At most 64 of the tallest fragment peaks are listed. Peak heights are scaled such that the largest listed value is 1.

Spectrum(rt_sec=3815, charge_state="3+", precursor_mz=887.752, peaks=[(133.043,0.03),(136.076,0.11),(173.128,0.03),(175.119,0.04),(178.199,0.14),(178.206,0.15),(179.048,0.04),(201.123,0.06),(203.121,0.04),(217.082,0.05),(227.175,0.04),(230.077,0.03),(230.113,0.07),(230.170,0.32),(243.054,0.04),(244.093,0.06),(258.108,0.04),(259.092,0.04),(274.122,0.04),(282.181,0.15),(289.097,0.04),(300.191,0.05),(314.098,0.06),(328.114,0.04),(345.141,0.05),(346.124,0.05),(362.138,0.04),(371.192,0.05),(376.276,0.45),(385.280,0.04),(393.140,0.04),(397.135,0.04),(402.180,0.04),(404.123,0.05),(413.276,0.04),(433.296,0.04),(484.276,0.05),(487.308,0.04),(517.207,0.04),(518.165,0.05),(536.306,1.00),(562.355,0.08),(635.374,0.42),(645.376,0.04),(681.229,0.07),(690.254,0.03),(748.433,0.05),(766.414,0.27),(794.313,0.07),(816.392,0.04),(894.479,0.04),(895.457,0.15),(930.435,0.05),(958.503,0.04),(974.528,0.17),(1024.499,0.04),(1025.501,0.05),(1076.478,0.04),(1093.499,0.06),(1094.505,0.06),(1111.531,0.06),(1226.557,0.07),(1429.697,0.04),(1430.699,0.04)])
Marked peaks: y1 +K(+229.16) 376.276; y2 +C(+57.02) 536.306; y3 +V 635.374; y4 +M 766.414; y5 +E 895.457; y6 +E 1024.499; y7 +S 1111.531; y8 +D 1226.557; b2 +LS 201.123; b3 +V 300.191; b4 +L 413.276; b7 +C(+57.02)QD 816.392; b8 +N 930.435; b9 +Y 1093.499; y7-17 1094.505; b3-18 282.181; b9-17 1076.478; a2 173.128; a4 385.280; internal SE 217.082; internal DN 230.077; internal TQ 230.113; internal QD 244.093; internal EE 259.092; internal LC(+57.02) 274.122; internal C(+57.02)Q 289.097; internal SEE-18 328.114; internal TQD 345.141; internal SEE 346.124; internal DNY 393.140; internal LC(+57.02)Q 402.180; internal C(+57.02)QD 404.123; internal LC(+57.02)QD 517.207; internal C(+57.02)QDN 518.165; immonium C(cam) 133.043; immonium Y 136.076; whole tag 230.170; y6 isotope 1025.501
Best match: LSVLC(+57.02)QDNYLTQDSEEMVC(+57.02)K(+229.16) [very strong]
Modified residues: carbamidomethylation on C5, carbamidomethylation on C19 and a TMT 6/10/11-plex tag on K20
Share of listed intensity explained: 74%
Backbone bonds with an ion: 14 of 19
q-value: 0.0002
From protein: Complement factor H (Cfh, P06909)
Species: Mus musculus
Precursor neutral mass: 2660.234 Da
Order taken from the database: L1-S2, C5-D7, L10-Q12

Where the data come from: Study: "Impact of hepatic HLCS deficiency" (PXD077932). The biological material was derived from Mus musculus. Sample details: run type: fraction series; material: liver; genotype: Hlcs floxed; time: 24 h fasted; tmt mix: eGFP-injected control and iCre-injected Hlcs liver knockout; fraction: 18. The enzyme used for digestion was trypsin. Acquired on Orbitrap Fusion Lumos with HCD.